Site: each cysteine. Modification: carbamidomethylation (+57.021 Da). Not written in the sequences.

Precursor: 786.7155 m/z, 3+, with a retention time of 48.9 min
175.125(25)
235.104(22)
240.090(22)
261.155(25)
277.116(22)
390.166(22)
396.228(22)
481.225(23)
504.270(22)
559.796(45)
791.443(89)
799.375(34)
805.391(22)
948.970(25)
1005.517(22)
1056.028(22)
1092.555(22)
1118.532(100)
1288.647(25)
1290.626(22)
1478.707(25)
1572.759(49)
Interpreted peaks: {"y6": 791.443, "y6(2+)": 396.228, "y9 +PDD": 1118.532, "y11 +AT": 1290.626, "y13 +ST": 1478.707, "y17(2+)": 948.970, "y18(2+) +L": 1005.517, "y19(2+) +T": 1056.028, "b7-H2O": 805.391, "internal PYE": 390.166}
Proposed peptide: SCTLTFLGSTATPDDPYEVKR (prob. 90%)
Modifications: only the fixed ones | Molecular formula: C102H160N26O36S | Calculated monoisotopic mass: 2357.1209 Da | Precursor mass error: +1.6 ppm | Explained intensity: 52% | Bonds covered: 7 of 20 | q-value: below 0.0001 | Source protein: N-acyl-aromatic-L-amino acid amidohydrolase (carboxylate-forming) (Acy3, Q91XE4) | Protein's organism: Mus musculus | Residues whose order the peaks leave open: S1-C2, T5-G8, S9-T10, A11-T12, P13-D15, P16-R21

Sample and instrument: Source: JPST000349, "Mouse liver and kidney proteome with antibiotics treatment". Taxonomy: Mus musculus. Peptides were produced with trypsin as the protease. Instrument = TripleTOF 5600.